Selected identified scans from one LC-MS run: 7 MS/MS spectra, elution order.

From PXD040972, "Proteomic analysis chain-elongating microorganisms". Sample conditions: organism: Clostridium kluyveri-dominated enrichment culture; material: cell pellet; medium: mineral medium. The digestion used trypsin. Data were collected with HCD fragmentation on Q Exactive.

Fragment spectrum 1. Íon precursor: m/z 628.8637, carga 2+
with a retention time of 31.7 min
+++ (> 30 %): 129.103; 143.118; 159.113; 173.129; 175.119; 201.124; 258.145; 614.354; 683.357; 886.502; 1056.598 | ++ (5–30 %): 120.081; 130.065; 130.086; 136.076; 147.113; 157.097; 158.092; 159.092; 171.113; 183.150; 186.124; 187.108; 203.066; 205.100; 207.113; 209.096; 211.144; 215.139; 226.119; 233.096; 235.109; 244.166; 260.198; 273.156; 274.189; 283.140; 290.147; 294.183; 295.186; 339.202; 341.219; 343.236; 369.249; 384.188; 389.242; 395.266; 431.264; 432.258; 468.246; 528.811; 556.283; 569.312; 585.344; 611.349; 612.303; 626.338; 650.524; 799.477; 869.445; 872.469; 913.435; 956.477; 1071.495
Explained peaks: {"y1-18": 129.10, "y1-17": 130.09, "y1": 147.11, "a2": 173.13, "b2": 201.12, "b3": 258.15, "int(SGK)": 273.16, "int(PQI)": 339.20, "y3": 389.24, "int(PQIE)": 468.25, "y10(2+)": 528.81, "y11(2+)": 585.34, "y5": 614.35, "y7": 799.48, "y8": 886.50, "y10": 1056.60}
Candidate: SLGISGKPQIEK
How sure: secure
Next best: none

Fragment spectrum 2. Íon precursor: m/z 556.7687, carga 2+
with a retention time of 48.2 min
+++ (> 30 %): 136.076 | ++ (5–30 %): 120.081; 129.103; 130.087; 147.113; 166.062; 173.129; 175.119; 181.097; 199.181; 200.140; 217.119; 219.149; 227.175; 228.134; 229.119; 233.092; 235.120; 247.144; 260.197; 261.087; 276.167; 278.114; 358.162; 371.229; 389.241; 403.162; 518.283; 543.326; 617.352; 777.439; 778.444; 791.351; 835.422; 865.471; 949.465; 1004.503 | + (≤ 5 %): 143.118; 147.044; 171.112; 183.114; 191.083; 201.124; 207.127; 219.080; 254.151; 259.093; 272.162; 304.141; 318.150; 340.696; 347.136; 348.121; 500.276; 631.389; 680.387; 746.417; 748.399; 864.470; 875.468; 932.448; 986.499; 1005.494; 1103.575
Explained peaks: {"y1-18": 129.10, "y1-17": 130.09, "immonium Y": 136.08, "y1": 147.11, "y2": 260.20, "b2-17": 261.09, "b2": 278.11, "int(SMV)": 318.15, "b3-18": 347.14, "b3-17": 348.12, "int(VEE)": 358.16, "y3-18": 371.23, "y3": 389.24, "y4-18": 500.28, "y4": 518.28, "y5": 617.35, "y6": 748.40, "y7": 835.42, "y8-17": 932.45, "y8": 949.47}
Candidate: YNSMVEELK
How sure: secure
Next best: none

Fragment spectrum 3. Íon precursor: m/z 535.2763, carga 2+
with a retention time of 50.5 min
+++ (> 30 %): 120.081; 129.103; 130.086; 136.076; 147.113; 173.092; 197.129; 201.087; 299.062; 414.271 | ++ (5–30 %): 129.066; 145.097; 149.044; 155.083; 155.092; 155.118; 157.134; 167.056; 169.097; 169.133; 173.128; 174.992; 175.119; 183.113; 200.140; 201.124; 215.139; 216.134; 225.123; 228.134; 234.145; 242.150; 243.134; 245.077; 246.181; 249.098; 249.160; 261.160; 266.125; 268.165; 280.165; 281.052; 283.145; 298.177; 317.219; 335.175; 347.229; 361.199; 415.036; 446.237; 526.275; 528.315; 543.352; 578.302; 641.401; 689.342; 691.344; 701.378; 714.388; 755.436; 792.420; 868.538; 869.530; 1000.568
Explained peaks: {"immonium F": 120.08, "y1-18": 129.10, "y1-17": 130.09, "immonium Y": 136.08, "y1": 147.11, "y2-18": 216.13, "y2": 234.15, "b2-17": 249.10, "b2": 266.13, "b3-18": 361.20, "b4": 526.28, "b5": 689.34, "y5": 691.34}
Candidate: HQLFYFSK
How sure: secure
Next best: none

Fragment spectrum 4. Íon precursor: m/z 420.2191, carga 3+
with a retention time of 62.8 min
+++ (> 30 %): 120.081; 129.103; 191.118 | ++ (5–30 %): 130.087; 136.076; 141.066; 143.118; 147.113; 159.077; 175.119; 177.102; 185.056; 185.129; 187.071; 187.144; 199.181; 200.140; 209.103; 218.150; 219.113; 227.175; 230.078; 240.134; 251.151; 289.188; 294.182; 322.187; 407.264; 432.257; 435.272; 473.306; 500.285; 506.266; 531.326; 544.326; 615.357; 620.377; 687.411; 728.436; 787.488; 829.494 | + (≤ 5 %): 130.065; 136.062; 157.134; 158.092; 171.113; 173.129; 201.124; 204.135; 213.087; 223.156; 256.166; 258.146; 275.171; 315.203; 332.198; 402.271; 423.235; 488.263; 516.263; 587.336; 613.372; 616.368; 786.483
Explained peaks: {"immonium F": 120.08, "y1-18": 129.10, "y1-17": 130.09, "y1": 147.11, "a2": 159.08, "b2": 187.07, "y3(2+)": 204.14, "y2": 294.18, "int(LAH)": 322.19, "y3": 407.26, "int(TLAH)": 423.24, "int(LAHL)": 435.27, "y4": 544.33, "y5": 615.36, "y6": 728.44, "y7": 829.49}
Candidate: ADNETLAHLFK
How sure: secure
Next best: none

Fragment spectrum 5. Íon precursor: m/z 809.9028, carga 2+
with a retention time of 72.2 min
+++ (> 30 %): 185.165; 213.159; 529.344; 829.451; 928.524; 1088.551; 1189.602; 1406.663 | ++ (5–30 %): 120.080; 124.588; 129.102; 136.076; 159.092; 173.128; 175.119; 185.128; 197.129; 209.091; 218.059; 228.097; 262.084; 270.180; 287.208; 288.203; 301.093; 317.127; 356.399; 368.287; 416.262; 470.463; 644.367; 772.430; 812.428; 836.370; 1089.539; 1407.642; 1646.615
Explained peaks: {"y1": 175.12, "a2": 185.17, "b2": 213.16, "int(GC(cam))": 218.06, "int(C(cam)T)": 262.08, "b3": 270.18, "y2": 288.20, "int(VGC(cam))": 317.13, "y3": 416.26, "y4": 529.34, "y5": 644.37, "y6": 772.43, "y7-17": 812.43, "y7": 829.45, "y8": 928.52, "y9": 1088.55, "y10": 1189.60, "y12": 1406.66}
Candidate: LVGC(cam)TC(cam)VGQDLQLR
How sure: secure
Next best: none

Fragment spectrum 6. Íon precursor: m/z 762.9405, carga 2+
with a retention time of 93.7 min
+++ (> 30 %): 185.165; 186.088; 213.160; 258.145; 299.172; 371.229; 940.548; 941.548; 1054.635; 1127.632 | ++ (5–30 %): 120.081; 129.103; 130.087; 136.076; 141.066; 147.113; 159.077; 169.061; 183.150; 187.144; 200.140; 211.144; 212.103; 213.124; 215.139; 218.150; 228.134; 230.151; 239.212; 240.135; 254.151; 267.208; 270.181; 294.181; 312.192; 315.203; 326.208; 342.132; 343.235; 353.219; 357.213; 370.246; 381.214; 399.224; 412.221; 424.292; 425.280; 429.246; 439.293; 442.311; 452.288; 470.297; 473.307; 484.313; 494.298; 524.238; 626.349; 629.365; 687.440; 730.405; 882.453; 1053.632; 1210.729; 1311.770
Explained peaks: {"y1-18": 129.10, "y1-17": 130.09, "y1": 147.11, "b2-17": 169.06, "b2": 186.09, "b3": 299.17, "int(PDE)": 342.13, "b4-17": 381.21, "y4": 473.31, "y6": 687.44, "y10": 1127.63}
Candidate: GQLVPDEVTINIVK
How sure: probable
Next best: none

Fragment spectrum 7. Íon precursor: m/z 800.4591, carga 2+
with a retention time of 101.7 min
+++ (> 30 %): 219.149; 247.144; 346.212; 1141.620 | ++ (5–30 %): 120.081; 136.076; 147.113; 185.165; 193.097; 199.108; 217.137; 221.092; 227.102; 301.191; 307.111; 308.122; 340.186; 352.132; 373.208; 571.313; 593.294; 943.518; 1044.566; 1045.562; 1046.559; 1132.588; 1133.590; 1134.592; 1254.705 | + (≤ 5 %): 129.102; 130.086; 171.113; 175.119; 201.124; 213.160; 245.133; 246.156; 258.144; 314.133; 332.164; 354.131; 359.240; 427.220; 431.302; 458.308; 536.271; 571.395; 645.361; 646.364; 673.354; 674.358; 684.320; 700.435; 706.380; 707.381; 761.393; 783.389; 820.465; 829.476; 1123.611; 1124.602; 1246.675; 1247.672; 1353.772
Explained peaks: {"immonium F": 120.08, "int(PT-28)": 171.11, "y1": 175.12, "int(VI-28)": 185.17, "int(PT)": 199.11, "int(VI)": 213.16, "a2": 219.15, "y2": 246.16, "b2": 247.14, "b3": 346.21, "y3": 359.24, "y4": 458.31, "y10(2+)": 571.31, "y5": 571.40, "int(PTNEEL)": 684.32, "y6": 700.44, "y7": 829.48, "y8": 943.52, "y9": 1044.57, "y9+i": 1045.56, "y10-18": 1123.61, "b10-18": 1124.60, "y10": 1141.62, "y11": 1254.71, "y12": 1353.77}
Candidate: VFVIPTNEELVIAR
How sure: secure
Next best: none